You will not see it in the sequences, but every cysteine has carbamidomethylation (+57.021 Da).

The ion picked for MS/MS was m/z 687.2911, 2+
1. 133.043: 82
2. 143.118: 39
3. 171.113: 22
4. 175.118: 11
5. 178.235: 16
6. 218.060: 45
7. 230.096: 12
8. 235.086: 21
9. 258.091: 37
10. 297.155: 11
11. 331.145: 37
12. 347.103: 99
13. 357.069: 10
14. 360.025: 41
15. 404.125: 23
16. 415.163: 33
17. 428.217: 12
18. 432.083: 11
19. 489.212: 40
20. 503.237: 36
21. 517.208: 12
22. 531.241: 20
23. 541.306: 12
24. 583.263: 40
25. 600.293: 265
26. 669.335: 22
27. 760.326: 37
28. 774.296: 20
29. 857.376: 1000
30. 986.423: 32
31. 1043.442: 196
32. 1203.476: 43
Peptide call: GLCGEPCPPACR [99%]
Modified residues: only the fixed ones | Chemical formula: C54H88N18O18S3 | Calculated mass: 1372.5686 Da | Mass error: -0.7 ppm | Backbone bonds with an ion: 8 of 11 | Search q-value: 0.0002 | Protein: NFX1-type zinc finger-containing protein 1-like (LOC113498514, A0A7E5W1E6) | Location: 1654-1665 | Measured neutral mass: 1372.568 Da
Fragment annotation:
1. 133.043: 82 <immonium C(cam)>
2. 143.118: 39 <a2>
3. 171.113: 22 <b2>
4. 175.118: 11 <y1>
5. 178.235: 16 <unassigned>
6. 218.060: 45 <internal-CG>
7. 230.096: 12 <internal-PC-CO>
8. 235.086: 21 <unassigned>
9. 258.091: 37 <internal-PC>
10. 297.155: 11 <unassigned>
11. 331.145: 37 <b3>
12. 347.103: 99 <internal-CGE>
13. 357.069: 10 <unassigned>
14. 360.025: 41 <unassigned>
15. 404.125: 23 <unassigned>
16. 415.163: 33 <unassigned>
17. 428.217: 12 <unassigned>
18. 432.083: 11 <unassigned>
19. 489.212: 40 <a5>
20. 503.237: 36 <y4>
21. 517.208: 12 <b5>
22. 531.241: 20 <unassigned>
23. 541.306: 12 <unassigned>
24. 583.263: 40 <y5-NH3>
25. 600.293: 265 <y5>
26. 669.335: 22 <unassigned>
27. 760.326: 37 <y6>
28. 774.296: 20 <b7>
29. 857.376: 1000 <y7>
30. 986.423: 32 <y8>
31. 1043.442: 196 <y9>
32. 1203.476: 43 <y10>

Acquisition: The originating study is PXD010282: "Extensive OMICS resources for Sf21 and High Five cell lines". Organisms in this study: Spodoptera frugiperda and Trichoplusia ni. Experimental condition: strain: High Five; material: cells; extract: tryptic peptides, high pH reversed-phase prefractionated; method: MaxQuant Andromeda peak list, HCD FTMS. Protease for the digest: trypsin. Fragments with a clear isotope pattern were recalculated as singly charged ions.